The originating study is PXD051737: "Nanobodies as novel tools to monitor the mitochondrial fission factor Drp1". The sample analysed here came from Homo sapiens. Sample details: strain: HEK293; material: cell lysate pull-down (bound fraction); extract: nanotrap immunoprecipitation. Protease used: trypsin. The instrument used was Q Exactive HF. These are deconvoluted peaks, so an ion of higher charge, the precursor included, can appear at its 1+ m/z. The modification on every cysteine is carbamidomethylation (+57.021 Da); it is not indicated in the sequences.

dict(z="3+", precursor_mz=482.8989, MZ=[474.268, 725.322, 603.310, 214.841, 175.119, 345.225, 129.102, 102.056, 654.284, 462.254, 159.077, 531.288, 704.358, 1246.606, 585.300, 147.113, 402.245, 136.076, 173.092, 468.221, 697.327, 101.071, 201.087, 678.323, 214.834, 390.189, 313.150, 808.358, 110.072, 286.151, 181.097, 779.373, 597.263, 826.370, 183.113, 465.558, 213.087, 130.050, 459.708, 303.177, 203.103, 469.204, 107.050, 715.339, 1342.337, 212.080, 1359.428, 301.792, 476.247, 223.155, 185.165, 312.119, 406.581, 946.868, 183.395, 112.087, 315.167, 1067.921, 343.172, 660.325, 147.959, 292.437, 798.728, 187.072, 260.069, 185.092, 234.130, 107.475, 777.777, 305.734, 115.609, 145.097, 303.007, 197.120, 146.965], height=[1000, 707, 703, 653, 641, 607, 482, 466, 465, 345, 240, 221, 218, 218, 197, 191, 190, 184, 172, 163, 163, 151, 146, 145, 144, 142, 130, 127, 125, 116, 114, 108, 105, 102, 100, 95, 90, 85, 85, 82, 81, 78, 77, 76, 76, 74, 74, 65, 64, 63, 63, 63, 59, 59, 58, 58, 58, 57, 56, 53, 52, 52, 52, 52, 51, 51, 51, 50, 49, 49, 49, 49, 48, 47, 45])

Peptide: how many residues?
The peptide is 13 residues long.

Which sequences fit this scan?
EAEREGATEEAVR - 99%

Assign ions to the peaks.
a1+ at 102.06; R-NH3 immonium at 112.09; internal EG-CO at 159.08; a2+ at 173.09; y1+ at 175.12; internal EG at 187.07; b2+ at 201.09; internal ER at 286.15; b3-H2O+ at 312.12; internal REG at 343.17; y3+ at 345.23; b4-H2O+ at 468.22; b4-NH3+ at 469.20; y4+ at 474.27; y5-H2O+ at 585.30; b5-H2O+ at 597.26; y5+ at 603.31; b6-H2O+ at 654.28; y6+ at 704.36; b7-H2O+ at 725.32; b8-H2O+ at 826.37; y11+ at 1246.61

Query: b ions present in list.
b2.

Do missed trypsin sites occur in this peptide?
Count: 1. Location: after R4.